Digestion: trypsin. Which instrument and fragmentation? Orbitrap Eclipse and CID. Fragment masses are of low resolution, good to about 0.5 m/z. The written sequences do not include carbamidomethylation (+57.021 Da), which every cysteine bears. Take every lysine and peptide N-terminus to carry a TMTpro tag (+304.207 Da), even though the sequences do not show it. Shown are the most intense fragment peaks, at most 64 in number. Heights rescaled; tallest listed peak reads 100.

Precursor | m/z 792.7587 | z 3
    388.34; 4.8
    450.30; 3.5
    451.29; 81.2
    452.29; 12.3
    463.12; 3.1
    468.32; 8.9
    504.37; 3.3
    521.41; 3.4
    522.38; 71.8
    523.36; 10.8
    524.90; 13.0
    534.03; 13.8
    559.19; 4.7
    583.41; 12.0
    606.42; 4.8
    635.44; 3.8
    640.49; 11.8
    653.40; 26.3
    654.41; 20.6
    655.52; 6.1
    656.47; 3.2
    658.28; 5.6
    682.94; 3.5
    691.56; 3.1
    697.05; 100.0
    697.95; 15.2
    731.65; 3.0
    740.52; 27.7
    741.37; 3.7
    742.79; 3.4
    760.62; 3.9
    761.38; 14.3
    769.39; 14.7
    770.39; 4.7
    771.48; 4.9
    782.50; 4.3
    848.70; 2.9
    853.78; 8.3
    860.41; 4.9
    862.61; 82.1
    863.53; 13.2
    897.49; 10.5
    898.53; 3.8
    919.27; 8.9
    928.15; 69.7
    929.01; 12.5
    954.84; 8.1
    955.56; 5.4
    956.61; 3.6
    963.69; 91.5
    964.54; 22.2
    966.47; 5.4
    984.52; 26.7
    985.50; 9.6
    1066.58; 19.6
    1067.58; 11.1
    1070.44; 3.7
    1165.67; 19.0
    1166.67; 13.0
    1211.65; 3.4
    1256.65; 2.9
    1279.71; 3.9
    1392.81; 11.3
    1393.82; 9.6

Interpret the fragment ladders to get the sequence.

The precursor is at m/z 792.7587, its charge is 3+, and its neutral mass is 2375.254 Da.

y series, reading in from the C-terminus, initial value water plus a proton (19.018):
y1 451.29: +432.27 = K(+304.21)
y2 522.38: +71.09 = A
y3 653.40: +131.02 = M
y4 782.50: +129.10 = E
y5 897.49: +114.99 = D
y6 984.52: +87.03 = S
y8 1211.65: +227.13 = possibly A + R, or L/I + N, or Q + V (order not shown)
From the end of the y ladder to the whole peptide (MH+): 1164.61 = a stretch of undetermined residues

b series from the N-terminal end, starting value H+ (1.007):
b1 468.32: +467.31 = Y with the terminal +304.21
b? 769.39: +301.07 = possibly D + W (order not shown)
b? 1066.58: +297.19 = possibly C(+57.02) + H (order not shown)
b? 1165.67: +99.09 = V
b? 1279.71: +114.04 = N
b? 1392.81: +113.10 = L/I

These steps get as far as Y[301.07][297.19]VNLSDEMAK, leaving the gaps open. L stands for leucine or isoleucine, which have the same mass.

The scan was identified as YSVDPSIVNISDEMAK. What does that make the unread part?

SVD accounts for the 301.07 gap (calc. 301.127).
PSI accounts for the 297.19 gap (calc. 297.169).
The peptide's calculated mass is 2375.254 Da.

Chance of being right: 0.99
Marked peaks: 451.29 y1, 452.29 y1 isotope, 468.32 b1, 504.37 y2-H2O, 522.38 y2, 523.36 y2 isotope, 534.03 b7++, 583.41 b8++, 606.42 y8++, 635.44 y3-H2O, 640.49 b9++, 653.40 y3, 697.05 b10++, 740.52 b11++, 769.39 b4, 770.39 b4 isotope, 782.50 y4, 862.61 b13++, 897.49 y5, 898.53 y5 isotope, 928.15 b14++, 963.69 b15++, 966.47 y6-H2O, 984.52 y6, 985.50 y6 isotope, 1066.58 b7, 1067.58 b7 isotope, 1165.67 b8, 1166.67 b8 isotope, 1211.65 y8, 1279.71 b9, 1392.81 b10, 1393.82 b10 isotope